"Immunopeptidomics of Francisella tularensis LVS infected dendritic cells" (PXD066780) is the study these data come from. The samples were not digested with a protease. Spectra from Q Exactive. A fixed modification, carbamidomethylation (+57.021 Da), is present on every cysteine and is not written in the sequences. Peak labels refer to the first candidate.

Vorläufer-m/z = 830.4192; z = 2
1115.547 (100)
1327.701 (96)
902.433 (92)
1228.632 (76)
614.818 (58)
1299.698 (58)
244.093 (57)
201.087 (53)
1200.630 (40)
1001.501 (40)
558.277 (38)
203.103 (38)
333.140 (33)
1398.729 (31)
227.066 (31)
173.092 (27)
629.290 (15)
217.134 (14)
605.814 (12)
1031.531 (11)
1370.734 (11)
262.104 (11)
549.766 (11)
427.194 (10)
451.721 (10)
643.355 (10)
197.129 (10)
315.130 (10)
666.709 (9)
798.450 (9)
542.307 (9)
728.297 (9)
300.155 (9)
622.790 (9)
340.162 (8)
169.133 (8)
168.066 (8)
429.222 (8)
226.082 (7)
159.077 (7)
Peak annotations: y(2)+ (262.104), y(3)+ (333.140), b(2)+ (159.077), b(4)+ (429.222), b(5)+ (542.307), b(6)+ (643.355), b(9)+ (902.433), b(9)++ (451.721), b(10)+ (1001.501), b(11)+ (1115.547), b(11)++ (558.277), b(12)+ (1228.632), b(12)++ (614.818), b(13)+ (1327.701), b(14)+ (1398.729), y(2)-H2O+ (244.093), y(3)-H2O+ (315.130), b(11)-NH3++ (549.766), b(12)-H2O++ (605.814), a(12)+ (1200.630), a(13)+ (1299.698), a(14)+ (1370.734), internal AE-CO (173.092), internal AE (201.087), internal VAE (300.155)
Candidates, best first:
1) SANRLTGSDVNLVAEN, 99%
Modifications: none
Elemental formula: C67H114N22O27
Calculated monoisotopic mass: 1658.8224 Da
Matched intensity: 82%
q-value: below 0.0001
Protein match: Low-density lipoprotein receptor (Ldlr, P35951)
Protein positions: 630-645
Species: Mus musculus
Measured neutral mass: 1658.824 Da
Residues the ladder does not order: S1-A2, N3-R4, G7-D9, E15-N16